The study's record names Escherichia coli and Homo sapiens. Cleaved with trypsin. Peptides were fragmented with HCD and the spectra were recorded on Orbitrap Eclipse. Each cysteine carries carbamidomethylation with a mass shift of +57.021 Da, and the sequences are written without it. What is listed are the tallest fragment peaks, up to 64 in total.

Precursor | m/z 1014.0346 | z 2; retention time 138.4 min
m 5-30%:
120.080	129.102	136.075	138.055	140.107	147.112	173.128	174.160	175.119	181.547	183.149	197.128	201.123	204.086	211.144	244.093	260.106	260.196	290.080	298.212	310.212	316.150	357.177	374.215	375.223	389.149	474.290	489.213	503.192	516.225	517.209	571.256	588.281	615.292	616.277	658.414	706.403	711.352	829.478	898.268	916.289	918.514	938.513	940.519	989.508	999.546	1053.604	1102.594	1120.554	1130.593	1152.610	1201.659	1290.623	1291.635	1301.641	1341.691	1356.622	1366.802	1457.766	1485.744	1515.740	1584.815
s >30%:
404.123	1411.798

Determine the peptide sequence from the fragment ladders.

The precursor at m/z 1014.0346 with charge 2+ has a neutral mass of 2026.055 Da.

y fragments, read from the C-terminus, starting with one water and one proton (19.018):
y1 147.112: +128.094 = K
y2 260.196: +113.084 = L/I
y3 375.223: +115.027 = D
y4 474.290: +99.067 = V
y? 658.414: +184.124 = a gap that fits A + L/I (order open)
y? 829.478: +171.064 = a gap that fits G + N (order open)
y? 989.508: +160.030 = C(+57.02)
y? 1102.594: +113.086 = L/I
y? 1201.659: +99.065 = V
y? 1411.798: +210.139 = a gap that fits L/I + P (order open)
Step from the final y ion to the whole peptide (MH+): 615.26 = an unread stretch

Start at 1.007 (a proton) and follow the b series from the N-terminus:
b2 260.106: +259.099 = a gap that fits C(+57.02) + V, or M + Q (order open)
b3 389.149: +129.043 = E
b4 503.192: +114.043 = N
b5 616.277: +113.085 = L/I

Together the steps give (259.099 Da)ENL(210.139 Da)VLC(171.064 Da)(184.124 Da)VDLK, with each open stretch written as its mass. Mass does not tell L from I, so L stands for either.

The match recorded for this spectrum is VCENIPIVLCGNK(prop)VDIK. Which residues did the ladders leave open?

VC(cam) accounts for the 259.099 gap (calc. 259.099).
PI accounts for the 210.139 gap (calc. 210.137).
GN accounts for the 171.064 gap (calc. 171.064).
K(prop) accounts for the 184.124 gap (calc. 184.121).
Peptide mass: 2026.059 Da (calculated).

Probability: 90%
Annotated peaks: 129.102 y1-H2O, 147.112 y1, 260.106 b2, 260.196 y2, 310.212 int PIV, 357.177 int ENI, 375.223 y3, 389.149 b3, 404.123 int CEN, 474.290 y4, 503.192 b4, 516.225 int CGNK(prop), 517.209 int CENI, 588.281 a5, 616.277 b5, 658.414 y5, 706.403 y12++, 829.478 y7, 989.508 y8, 1102.594 y9, 1201.659 y10, 1411.798 y12